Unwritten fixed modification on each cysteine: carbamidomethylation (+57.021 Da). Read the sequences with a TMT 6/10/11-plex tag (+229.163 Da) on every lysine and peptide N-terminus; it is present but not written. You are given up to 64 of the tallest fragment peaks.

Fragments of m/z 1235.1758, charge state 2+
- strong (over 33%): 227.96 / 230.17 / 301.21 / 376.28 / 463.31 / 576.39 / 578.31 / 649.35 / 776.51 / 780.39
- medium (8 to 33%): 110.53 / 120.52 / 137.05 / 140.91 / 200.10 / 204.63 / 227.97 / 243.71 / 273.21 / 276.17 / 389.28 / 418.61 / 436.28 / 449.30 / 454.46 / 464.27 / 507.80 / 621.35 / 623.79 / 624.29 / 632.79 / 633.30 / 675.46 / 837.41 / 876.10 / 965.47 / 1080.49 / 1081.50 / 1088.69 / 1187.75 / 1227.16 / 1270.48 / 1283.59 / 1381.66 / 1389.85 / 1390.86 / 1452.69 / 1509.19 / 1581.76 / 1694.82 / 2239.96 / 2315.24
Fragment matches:
m/z 200.10: AQ internal
m/z 230.17: tag ion
m/z 273.21: a1
m/z 301.21: b1
m/z 376.28: y1
m/z 436.28: a2
m/z 463.31: y2
m/z 464.27: b2
m/z 576.39: y3
m/z 578.31: b3
m/z 621.35: a4
m/z 649.35: b4
m/z 675.46: y4
m/z 776.51: y5
m/z 780.39: b5
m/z 837.41: b6
m/z 965.47: b7
m/z 1080.49: b8
m/z 1081.50: b8 iso1
m/z 1088.69: y8
m/z 1187.75: y9
m/z 1381.66: b11
m/z 1389.85: y11
m/z 1390.86: y11 iso1
m/z 1452.69: b12
Candidate: AYNAMGQDTTVAQLTVISK
Confidence in the match: 99%
Mass error: +0.8 ppm | Cleavages seen: 16 of 18 | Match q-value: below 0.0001 | Source protein: Titin (sls, Q9I7U4) | Position in protein: 967-985 | Measured neutral mass: 2468.337 Da

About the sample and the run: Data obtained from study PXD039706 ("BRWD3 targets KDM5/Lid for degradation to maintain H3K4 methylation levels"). The biological material was derived from Drosophila melanogaster. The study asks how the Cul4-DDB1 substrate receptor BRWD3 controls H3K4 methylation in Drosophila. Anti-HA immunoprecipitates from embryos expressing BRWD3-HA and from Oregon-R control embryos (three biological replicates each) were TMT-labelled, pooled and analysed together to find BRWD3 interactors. Sample details: material: embryos; time: 18-24 h after egg laying; extract: anti-HA immunoprecipitation; mixed conditions: BRWD3-HA IP and Oregon-R control IP, 3 replicates each. The protease here was trypsin. Tandem mass spectra were obtained on Orbitrap Fusion by means of HCD fragmentation.